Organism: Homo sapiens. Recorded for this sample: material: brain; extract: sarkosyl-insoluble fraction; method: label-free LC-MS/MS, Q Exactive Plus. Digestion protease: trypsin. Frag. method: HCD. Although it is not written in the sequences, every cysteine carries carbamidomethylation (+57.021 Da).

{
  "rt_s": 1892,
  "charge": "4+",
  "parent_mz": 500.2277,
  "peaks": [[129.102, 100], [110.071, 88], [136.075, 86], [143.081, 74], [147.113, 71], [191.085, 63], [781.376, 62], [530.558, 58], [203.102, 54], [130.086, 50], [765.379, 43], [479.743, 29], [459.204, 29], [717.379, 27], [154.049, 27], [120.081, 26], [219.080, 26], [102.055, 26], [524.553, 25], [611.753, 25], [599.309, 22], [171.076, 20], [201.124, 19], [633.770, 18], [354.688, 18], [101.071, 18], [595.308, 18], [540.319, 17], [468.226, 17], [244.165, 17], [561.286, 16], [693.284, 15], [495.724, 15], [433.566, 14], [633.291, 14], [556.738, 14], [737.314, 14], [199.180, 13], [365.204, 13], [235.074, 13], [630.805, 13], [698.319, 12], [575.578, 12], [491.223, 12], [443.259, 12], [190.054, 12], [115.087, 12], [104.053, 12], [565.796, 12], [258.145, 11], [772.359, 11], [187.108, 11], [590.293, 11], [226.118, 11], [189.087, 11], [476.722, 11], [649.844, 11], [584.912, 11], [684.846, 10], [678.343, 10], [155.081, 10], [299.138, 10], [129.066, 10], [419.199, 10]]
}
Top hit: ARHYAHTDCPGHADYVK (90%)
Formula: C86H124N28O26S
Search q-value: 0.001
Species: Homo sapiens
Peptide ends: one end was not made by the enzyme
Peak identities: 129.102 = y1-H2O | 110.071 = H immonium | 136.075 = Y immonium | 147.113 = y1 | 530.558 = b14+++ | 130.086 = y1-NH3 | 599.309 = b5 | 633.770 = b11++ | 595.308 = y5 | 495.724 = p-H2O++++ | 556.738 = b9++ | 365.204 = b3 | 772.359 = y7-NH3 | 476.722 = b8++ | 584.912 = b15+++